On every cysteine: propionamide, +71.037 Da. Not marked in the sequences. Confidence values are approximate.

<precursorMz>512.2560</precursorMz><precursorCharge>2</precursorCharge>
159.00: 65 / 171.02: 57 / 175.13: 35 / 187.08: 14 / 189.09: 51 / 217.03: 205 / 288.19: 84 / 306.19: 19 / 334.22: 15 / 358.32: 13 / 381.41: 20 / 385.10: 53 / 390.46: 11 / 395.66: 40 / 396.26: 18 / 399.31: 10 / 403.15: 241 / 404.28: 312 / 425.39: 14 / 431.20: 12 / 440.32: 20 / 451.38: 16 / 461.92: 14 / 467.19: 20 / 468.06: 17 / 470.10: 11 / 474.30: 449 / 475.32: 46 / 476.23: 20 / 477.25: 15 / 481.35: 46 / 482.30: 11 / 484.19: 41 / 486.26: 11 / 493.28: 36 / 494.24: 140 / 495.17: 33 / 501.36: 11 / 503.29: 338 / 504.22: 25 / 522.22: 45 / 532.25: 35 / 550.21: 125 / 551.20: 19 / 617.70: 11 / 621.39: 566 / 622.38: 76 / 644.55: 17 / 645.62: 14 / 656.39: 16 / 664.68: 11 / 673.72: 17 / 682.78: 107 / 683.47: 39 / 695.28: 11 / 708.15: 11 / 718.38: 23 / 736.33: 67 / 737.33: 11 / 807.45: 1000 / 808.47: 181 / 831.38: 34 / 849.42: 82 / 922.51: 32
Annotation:
* 175.13 = y1
* 288.19 = y2
* 474.30 = y3
* 621.39 = y4
* 807.45 = y5
* 404.28 = y5++
* 922.51 = y6
* 217.03 = b2
* 403.15 = b3
* 550.21 = b4
* 736.33 = b5
* 849.42 = b6
* 385.10 = b3-H2O
* 532.25 = b4-H2O
* 718.38 = b5-H2O
* 831.38 = b6-H2O
* 189.09 = a2
* 522.22 = a4
* 503.29 = p-H2O++
* 159.00 = W immonium
* 475.32 = y3 isotope
* 551.20 = b4 isotope
* 622.38 = y4 isotope
* 737.33 = b5 isotope
* 808.47 = y5 isotope
Best match: TDWFWLR
Assignment confidence: very strong, 99%
Modifications: none; Elemental formula: C51H66N12O11; Mass error: +0.0 ppm; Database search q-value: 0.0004; Precursor neutral mass: 1022.497 Da; Order taken from the database: none

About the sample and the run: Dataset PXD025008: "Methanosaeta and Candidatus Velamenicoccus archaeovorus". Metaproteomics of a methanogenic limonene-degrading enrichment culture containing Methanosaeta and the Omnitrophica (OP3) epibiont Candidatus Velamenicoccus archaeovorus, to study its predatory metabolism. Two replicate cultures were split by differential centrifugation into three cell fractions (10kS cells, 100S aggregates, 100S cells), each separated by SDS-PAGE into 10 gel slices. Recorded for this sample: run type: fraction series; organism: Methanosaeta and Candidatus Velamenicoccus archaeovorus (enrichment culture); material: cells; medium: methanogenic medium with limonene as carbon source; extract: 10 000 S pellet (10kS cells); fraction: gel slice 02. The enzyme used for digestion was trypsin. MS/MS on LTQ Orbitrap Velos, fragmentation by CID. Fragment tolerance: 0.5 m/z.